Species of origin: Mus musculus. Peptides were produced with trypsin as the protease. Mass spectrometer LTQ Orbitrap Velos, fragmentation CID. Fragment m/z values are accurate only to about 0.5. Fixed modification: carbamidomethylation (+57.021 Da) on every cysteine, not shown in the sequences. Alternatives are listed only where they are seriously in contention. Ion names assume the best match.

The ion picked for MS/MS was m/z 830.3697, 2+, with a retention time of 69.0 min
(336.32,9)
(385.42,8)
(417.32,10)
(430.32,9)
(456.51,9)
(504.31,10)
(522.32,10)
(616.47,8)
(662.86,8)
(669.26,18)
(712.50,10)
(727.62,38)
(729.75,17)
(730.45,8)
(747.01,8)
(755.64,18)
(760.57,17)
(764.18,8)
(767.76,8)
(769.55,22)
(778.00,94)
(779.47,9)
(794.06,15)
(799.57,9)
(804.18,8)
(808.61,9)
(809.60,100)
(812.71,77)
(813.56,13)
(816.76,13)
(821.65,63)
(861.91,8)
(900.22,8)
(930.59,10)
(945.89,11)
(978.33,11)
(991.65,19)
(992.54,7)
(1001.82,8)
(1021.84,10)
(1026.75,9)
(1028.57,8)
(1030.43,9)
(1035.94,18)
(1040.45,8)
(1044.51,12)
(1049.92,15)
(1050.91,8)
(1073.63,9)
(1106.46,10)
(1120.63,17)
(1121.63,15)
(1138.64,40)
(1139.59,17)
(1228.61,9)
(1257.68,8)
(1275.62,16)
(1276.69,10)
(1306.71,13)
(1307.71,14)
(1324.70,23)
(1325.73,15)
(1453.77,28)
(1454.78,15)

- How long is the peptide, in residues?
  A total of 14 residues.

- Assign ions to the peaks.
  336.32 = y3 +ETS, 522.32 = y4 +W, 669.26 = y5 +F, 930.59 = y7 +NF, 1044.51 = y8 +N, 1275.62 = y10 +AC, 385.42 = b4, 456.51 = b5 +A, 616.47 = b6 +C, 730.45 = b7 +N, 991.65 = b9 +NF, 1138.64 = b10 +F, 1324.70 = b11 +W, 1453.77 = b12 +E, 504.31 = y4-H2O, 712.50 = b7-H2O, 1120.63 = b10-H2O, 1306.71 = b11-H2O, 1307.71 = b11-NH3, 821.65 = precursor-H2O^2+, 992.54 = b9 13C, 1139.59 = b10 13C, 1276.69 = y10 13C, 1325.73 = b11 13C, 1454.78 = b12 13C

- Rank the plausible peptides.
  - ALTVACNNFFWETS [0.99]

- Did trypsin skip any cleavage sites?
  None present.

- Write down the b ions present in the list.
  b4, b5, b6, b7, b9, b10, b11 and b12.

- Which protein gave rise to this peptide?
  Protein S100-A1 (S100a1, P56565), residues 81 to 94.